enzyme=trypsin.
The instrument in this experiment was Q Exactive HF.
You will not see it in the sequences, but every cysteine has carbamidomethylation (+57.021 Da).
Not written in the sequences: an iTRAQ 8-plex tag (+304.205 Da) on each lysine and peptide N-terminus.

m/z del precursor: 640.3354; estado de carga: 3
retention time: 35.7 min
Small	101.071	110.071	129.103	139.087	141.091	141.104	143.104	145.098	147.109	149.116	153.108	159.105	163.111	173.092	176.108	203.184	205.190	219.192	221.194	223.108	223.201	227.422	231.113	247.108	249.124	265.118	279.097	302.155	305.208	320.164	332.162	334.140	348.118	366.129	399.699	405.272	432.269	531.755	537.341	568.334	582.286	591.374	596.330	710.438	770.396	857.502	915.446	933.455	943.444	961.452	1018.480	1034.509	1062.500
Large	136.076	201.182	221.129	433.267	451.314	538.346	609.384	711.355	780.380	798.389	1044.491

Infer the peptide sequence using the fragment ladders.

With m/z 640.3354 and charge 3+, the precursor has a neutral mass of 1917.984 Da.

y series, read from the C-terminus, beginning at water plus a proton (19.018):
y1 451.314: +432.296 = K(+304.21)
y2 538.346: +87.032 = S
y3 609.384: +71.038 = A
y4 710.438: +101.054 = T
y5 857.502: +147.064 = F
MH+ - last y ion: 1061.49 = an unassigned stretch

b series, N-terminal end first, starting from the mass of a proton (1.007):
b1 433.267: +432.260 = Q with the terminal +304.21
b2 596.330: +163.063 = Y
b3 711.355: +115.025 = D
b4 798.389: +87.034 = S
b5 961.452: +163.063 = Y
b6 1062.500: +101.048 = T

The matched peptide reads QYDSYTFTASK and has a calculated mass of 1917.993 Da.

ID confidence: 0.99
Marked peaks: {"451.314": "y1", "538.346": "y2", "609.384": "y3", "710.438": "y4", "857.502": "y5", "433.267": "b1", "596.330": "b2", "711.355": "b3", "798.389": "b4", "961.452": "b5", "1062.500": "b6", "591.374": "y3-H2O", "780.380": "b4-H2O", "943.444": "b5-H2O", "1044.491": "b6-H2O", "405.272": "a1", "568.334": "a2", "770.396": "a4", "933.455": "a5", "1034.509": "a6", "173.092": "internal TA", "221.129": "internal TF-CO", "231.113": "internal TF-H2O", "247.108": "internal YT-H2O", "249.124": "internal TF", "265.118": "internal YT", "279.097": "internal YD", "348.118": "internal YDS-H2O", "366.129": "internal YDS", "101.071": "imm(Q)", "136.076": "imm(Y)", "305.208": "cleaved tag"}